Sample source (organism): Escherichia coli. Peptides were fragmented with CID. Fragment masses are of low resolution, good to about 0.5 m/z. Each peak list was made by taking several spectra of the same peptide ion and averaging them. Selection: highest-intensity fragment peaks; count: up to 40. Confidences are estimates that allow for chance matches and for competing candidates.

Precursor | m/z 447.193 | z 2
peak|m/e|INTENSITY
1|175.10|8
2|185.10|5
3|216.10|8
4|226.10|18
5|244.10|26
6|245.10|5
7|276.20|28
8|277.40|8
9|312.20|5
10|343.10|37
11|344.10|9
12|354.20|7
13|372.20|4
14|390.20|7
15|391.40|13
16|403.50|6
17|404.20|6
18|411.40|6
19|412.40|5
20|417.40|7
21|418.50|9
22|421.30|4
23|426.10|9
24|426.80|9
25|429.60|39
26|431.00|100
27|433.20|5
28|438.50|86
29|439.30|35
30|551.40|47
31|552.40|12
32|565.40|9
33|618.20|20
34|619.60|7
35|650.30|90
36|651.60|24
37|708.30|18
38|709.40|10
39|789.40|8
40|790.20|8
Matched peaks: y(1) 175.10 | y(2) 276.20 | y(3) 391.40 | y(4) 551.40 | y(5) 650.30 | y(6)^2 390.20 | b(2) 244.10 | b(3) 343.10 | b(5) 618.20 | b(2)-H2O 226.10 | a(2) 216.10 | precursor-H2O^2 438.50 | y(4)+i 552.40
First choice: NEVC[Carbamidomethyl]DTR (99%)
Calculated mass: 892.3709 Da | Explained intensity: 52% | Bond coverage: 6 of 6 | Protein: Iron-sulfur cluster assembly protein SufD (sufD, P77689) | Position in protein: 279-285 | Stretches of unproven order: none